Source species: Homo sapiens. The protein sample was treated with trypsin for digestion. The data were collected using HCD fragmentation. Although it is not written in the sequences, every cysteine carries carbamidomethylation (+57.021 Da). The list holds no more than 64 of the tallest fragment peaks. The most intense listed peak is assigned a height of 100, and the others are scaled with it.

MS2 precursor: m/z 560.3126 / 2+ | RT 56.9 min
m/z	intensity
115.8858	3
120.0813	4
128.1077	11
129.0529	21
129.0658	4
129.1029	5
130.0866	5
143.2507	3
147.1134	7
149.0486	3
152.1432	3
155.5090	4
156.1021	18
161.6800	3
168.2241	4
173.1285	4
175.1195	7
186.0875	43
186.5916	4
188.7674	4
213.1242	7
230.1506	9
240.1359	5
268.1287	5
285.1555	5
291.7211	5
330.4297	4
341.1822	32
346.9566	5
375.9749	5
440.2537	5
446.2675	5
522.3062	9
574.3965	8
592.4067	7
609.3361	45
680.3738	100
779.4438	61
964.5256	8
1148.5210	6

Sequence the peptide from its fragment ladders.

Neutral mass 1118.611 Da (precursor m/z 560.3126, 2+).

y series (read from the C-terminus; start 19.018, water plus a proton):
y1 175.1195: +156.1017 = R
y(n) 522.3062: +347.1867 = a gap, left open
y(n) 609.3361: +87.0299 = S
y(n) 680.3738: +71.0377 = A
y(n) 779.4438: +99.0700 = V
y(n) 964.5256: +185.0818 = a gap, perhaps A + N, or G + Q
From the last y ion to the intact peptide (MH+): 155.09 = L/I with the terminal +42.01

The b series goes from the N-terminus, and its starting value is a proton (1.007):
b1 156.1021: +155.0948 = L/I with the terminal +42.01
b2 213.1242: +57.0221 = G
b3 341.1822: +128.0580 = Q
b4 440.2537: +99.0715 = V

Reading, N- to C-terminus: [Acetyl]-LGQVAS[347.1867 Da]R (unresolved stretches are given as masses). Each L may be isoleucine.

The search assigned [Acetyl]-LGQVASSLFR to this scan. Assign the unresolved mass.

SLF weighs 347.185, for the gap of 347.1867.
Peptide mass: 1118.608 Da (calculated).

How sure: 99%
Peak assignments: [(120.08, "immonium F"), (128.11, "a1"), (156.10, "b1"), (175.12, "y1"), (186.09, "int(GQ)"), (213.12, "b2"), (285.16, "int(GQV)"), (341.18, "b3"), (440.25, "b4"), (522.31, "y4"), (609.34, "y5"), (680.37, "y6"), (779.44, "y7"), (964.53, "y9")]